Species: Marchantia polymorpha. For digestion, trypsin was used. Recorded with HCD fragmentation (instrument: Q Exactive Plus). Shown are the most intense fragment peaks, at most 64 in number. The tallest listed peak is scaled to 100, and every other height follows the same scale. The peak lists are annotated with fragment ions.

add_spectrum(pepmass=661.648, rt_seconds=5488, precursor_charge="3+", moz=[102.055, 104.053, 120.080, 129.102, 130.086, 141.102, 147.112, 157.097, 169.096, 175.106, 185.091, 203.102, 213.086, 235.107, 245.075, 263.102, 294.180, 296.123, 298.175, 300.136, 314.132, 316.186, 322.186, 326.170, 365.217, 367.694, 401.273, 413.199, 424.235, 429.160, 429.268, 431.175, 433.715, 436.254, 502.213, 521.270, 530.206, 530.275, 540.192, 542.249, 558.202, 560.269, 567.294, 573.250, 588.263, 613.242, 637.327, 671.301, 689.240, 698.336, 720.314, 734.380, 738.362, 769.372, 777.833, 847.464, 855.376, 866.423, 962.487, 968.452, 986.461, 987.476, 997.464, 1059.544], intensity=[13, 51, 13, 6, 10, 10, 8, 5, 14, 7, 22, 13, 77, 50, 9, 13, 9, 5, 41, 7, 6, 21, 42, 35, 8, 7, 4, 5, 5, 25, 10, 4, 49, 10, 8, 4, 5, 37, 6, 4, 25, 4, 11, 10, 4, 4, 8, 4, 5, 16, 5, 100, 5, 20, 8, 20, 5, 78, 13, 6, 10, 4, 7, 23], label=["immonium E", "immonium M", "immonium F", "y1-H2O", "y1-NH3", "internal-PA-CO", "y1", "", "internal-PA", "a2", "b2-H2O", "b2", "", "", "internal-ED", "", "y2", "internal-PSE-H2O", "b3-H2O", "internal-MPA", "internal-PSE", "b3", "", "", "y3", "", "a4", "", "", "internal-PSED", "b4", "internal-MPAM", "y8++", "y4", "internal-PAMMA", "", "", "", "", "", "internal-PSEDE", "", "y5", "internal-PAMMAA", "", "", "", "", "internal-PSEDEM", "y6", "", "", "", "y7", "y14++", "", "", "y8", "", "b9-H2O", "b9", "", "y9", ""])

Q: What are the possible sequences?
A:
  TTILPSEDEMPAMMAAFK (99%)
Apparently also in the isolation window: DFPDLPSLDFR, charge 2, m/z 661.33; its peaks: b2 263.10, y2 322.19, b5 588.26, y5 637.33, y6 734.38, y7 847.46, y8 962.49, y9 1059.54